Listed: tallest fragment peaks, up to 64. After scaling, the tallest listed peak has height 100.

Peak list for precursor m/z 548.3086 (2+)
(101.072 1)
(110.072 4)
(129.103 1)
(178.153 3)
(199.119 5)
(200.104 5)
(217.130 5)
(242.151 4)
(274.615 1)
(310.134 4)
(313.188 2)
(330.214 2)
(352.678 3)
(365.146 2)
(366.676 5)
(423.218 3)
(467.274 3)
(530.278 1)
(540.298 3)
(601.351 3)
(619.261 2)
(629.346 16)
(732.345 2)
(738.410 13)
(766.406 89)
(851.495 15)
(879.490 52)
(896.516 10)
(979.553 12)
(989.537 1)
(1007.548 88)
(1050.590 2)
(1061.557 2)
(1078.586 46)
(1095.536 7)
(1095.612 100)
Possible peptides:
* MREIVHIQA-(-0.98), low, 50%
* MREIVHLQA-(-0.98), low, 50%
The sequence fits with Ile and with Leu.
Observed mass: 1094.603 Da
Labelled peaks under the best match: 217.130: y2; 330.214: y3; 467.274: y4; 530.278: b4; 629.346: b5; 766.406: b6; 879.490: b7; 1007.548: b8; 199.119: y2-H2O; 200.104: y2-NH3; 313.188: y3-NH3; 989.537: b8-H2O; 601.351: a5; 738.410: a6; 851.495: a7; 979.553: a8; 1095.612: p; 242.151: int. IQ; 101.072: immonium Q; 110.072: immonium H

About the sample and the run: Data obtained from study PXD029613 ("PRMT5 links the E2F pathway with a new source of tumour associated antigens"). Sampled organism(s): Homo sapiens. Recorded for this sample: strain: HCT116; material: colon cancer cells. Sample preparation did not include digestion with a protease. Instrument of acquisition: Orbitrap Fusion Lumos.